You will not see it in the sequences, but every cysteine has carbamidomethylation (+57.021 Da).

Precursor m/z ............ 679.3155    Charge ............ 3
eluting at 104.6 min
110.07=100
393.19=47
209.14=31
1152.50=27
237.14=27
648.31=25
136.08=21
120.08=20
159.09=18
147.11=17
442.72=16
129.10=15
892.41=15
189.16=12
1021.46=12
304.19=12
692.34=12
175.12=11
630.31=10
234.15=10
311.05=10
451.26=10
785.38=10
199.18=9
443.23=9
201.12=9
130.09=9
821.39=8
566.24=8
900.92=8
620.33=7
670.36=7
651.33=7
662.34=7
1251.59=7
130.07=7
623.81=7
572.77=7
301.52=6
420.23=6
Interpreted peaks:
ion	m/z
immonium H	110.07
immonium F	120.08
y1-H2O	129.10
y1-NH3	130.09
immonium Y	136.08
y1	147.11
immonium W	159.09
a2	209.14
y2	234.15
b2	237.14
b6^2	393.19
y3	420.23
b7^2	442.72
b9^2	572.77
a5	620.33
b5-H2O	630.31
b5	648.31
y6	692.34
b6	785.38
y7	821.39
y8	892.41
y9	1021.46
y10	1152.50
y11	1251.59
Candidates: {"HVYTFHVMEAEGTNWSK": 0.99}
Modifications: none
Calculated mass: 2034.9258 Da
Protein: Phytanoyl-CoA dioxygenase domain-containing protein 1 (PHYHD1, A0A8V1AEX5)
Residues: 284-300
Measured neutral mass: 2034.925 Da
Order not fixed by the main ion series: H1-V2, Y3-F5, G12-N14

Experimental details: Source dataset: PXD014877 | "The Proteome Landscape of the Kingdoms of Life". The sample: organism: Gallus gallus; fraction: high-pH fraction 7. Digested with trypsin. The peptide ions were fragmented by HCD; the mass spectrometer was Q Exactive.